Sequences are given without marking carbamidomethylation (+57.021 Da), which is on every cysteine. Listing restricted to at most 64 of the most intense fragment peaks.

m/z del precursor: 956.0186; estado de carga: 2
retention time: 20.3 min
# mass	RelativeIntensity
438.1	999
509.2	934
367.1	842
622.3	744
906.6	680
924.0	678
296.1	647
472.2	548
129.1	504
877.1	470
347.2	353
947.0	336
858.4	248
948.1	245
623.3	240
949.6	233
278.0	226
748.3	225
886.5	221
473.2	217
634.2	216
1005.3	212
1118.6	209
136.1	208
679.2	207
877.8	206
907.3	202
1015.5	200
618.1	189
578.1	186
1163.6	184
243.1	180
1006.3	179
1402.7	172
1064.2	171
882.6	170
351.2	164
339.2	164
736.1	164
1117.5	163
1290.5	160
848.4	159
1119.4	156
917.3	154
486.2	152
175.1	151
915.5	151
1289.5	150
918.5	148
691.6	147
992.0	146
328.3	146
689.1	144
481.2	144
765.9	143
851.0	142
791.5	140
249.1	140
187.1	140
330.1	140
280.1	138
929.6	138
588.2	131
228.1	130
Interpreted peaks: {"347.2": "y3", "634.2": "y6", "748.3": "y7", "1005.3": "y10", "1118.6": "y11", "1289.5": "y13", "1402.7": "y14", "877.1": "y18^2", "296.1": "b3", "367.1": "b4", "438.1": "b5", "509.2": "b6", "622.3": "b7", "679.2": "b8", "906.6": "b10", "1163.6": "b13", "129.1": "y1-H2O", "243.1": "y2-NH3", "330.1": "y3-NH3", "278.0": "b3-H2O", "339.2": "a4", "481.2": "a6", "947.0": "p-H2O^2", "623.3": "b7 isotope", "1119.4": "y11 isotope"}
Best hit: SAHAAAIGNLSAVNTSVSIK 0.99
Mods: none
Formula: C81H139N25O28
Calculated monoisotopic mass: 1910.0221 Da
Intensity explained: 55%
Bond coverage: 12 of 19
Protein match: Paired amphipathic helix protein Sin3a (Sin3A, A0A0B4K765)
Measured neutral mass: 1910.023 Da

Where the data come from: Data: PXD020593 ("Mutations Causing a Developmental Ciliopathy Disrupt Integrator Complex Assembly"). Organisms in this study: Drosophila melanogaster and Homo sapiens. The digestion used trypsin. The data come from Orbitrap Fusion. The fragment scans are low resolution (about ±0.5 m/z).